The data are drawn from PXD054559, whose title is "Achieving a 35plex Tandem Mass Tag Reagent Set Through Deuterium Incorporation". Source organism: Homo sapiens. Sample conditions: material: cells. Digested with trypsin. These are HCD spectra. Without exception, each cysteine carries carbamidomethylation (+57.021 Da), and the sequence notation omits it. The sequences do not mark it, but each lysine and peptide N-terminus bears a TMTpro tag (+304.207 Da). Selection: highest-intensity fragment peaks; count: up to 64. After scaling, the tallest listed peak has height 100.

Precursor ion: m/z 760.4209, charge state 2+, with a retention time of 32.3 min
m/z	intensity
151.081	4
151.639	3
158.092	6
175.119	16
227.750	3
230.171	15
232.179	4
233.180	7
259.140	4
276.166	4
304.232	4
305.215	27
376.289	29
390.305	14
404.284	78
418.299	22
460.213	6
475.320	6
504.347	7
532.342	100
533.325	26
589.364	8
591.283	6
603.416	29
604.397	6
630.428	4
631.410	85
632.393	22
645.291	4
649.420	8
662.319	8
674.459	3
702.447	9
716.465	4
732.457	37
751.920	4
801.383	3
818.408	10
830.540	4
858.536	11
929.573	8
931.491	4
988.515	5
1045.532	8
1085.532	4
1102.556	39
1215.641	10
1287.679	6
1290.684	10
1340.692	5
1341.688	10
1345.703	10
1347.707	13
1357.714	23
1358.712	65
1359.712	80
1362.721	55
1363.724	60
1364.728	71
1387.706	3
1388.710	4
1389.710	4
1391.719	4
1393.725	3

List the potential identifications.
LGGGLGVAGGNSTR - probable

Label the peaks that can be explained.
158.092 (y(1)-17), 175.119 (y(1)), 259.140 (y(2)-17), 276.166 (y(2)), 305.215 (whole tag), 390.305 (a(1)), 418.299 (b(1)), 460.213 (y(4)-17), 475.320 (b(2)), 504.347 (a(3)), 532.342 (b(3)), 589.364 (b(4)), 591.283 (y(6)), 645.291 (y(7)-17), 662.319 (y(7)), 702.447 (b(5)), 751.920 (parent-17^2), 801.383 (y(9)-17), 818.408 (y(9)), 830.540 (a(7)), 858.536 (b(7)), 929.573 (b(8)), 931.491 (y(10)), 988.515 (y(11)), 1045.532 (y(12)), 1085.532 (y(13)-17), 1102.556 (y(13))

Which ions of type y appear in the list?
y1, y2, y6, y7, y9, y10, y11, y12 and y13.

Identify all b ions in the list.
b1, b2, b3, b4, b5, b7 and b8.

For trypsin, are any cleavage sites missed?
Missed sites: 0.